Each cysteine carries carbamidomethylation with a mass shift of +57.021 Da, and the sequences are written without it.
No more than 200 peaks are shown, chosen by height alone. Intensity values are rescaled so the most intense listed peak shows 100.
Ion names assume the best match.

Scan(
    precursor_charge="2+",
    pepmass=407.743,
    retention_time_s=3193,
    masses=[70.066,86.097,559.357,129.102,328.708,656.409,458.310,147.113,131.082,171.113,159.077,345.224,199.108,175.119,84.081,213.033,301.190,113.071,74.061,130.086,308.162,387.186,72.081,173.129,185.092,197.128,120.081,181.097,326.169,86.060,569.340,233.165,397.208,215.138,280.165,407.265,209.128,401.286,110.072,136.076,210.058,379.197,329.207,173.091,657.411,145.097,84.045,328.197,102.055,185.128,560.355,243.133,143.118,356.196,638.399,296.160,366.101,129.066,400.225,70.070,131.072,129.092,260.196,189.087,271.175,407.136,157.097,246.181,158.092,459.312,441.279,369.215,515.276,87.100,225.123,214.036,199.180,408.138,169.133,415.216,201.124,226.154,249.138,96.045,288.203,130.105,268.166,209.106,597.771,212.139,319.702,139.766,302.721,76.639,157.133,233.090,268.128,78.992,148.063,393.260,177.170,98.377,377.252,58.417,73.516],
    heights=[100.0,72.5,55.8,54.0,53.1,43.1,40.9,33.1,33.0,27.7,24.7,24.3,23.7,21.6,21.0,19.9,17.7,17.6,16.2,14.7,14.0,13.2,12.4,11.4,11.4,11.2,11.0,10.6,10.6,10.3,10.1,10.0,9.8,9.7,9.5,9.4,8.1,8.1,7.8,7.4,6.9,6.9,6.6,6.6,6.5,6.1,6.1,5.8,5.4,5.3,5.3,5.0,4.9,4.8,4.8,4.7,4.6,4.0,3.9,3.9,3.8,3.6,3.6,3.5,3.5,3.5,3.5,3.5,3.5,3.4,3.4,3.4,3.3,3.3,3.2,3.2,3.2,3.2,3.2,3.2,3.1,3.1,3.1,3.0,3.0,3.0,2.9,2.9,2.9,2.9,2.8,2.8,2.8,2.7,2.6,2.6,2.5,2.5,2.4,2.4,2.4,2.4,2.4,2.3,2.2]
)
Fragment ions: 175.119 y1, 288.203 y2, 345.224 y3, 458.310 y4, 559.357 y5, 656.409 y6, 328.708 y6++, 159.077 b2, 158.092 y1-NH3, 271.175 y2-NH3, 328.197 y3-NH3, 441.279 y4-NH3, 638.399 y6-H2O, 319.702 y6-H2O++, 131.082 a2, 143.118 internal IG-CO, 171.113 internal IG, 181.097 internal TP-H2O, 197.128 internal TI-H2O, 199.108 internal TP, 215.138 internal TI, 369.215 internal PTIG, 70.066 immonium P, 74.061 immonium T, 86.097 immonium L/I, 87.100 immonium L/I isotope, 329.207 y6++ isotope, 459.312 y4 isotope, 657.411 y6 isotope
Sequences that fit:
- GTPTIGIR: 0.99
Elemental formula: C35H63N11O11; Calculated monoisotopic mass: 813.4709 Da; Matched intensity: 53%; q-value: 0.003; Species: Caenorhabditis elegans

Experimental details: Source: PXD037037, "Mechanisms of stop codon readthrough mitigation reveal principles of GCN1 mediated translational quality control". The study covers Caenorhabditis elegans and Homo sapiens. Digestion of the proteins employed trypsin. Instrument: Q Exactive HF; fragmentation: HCD.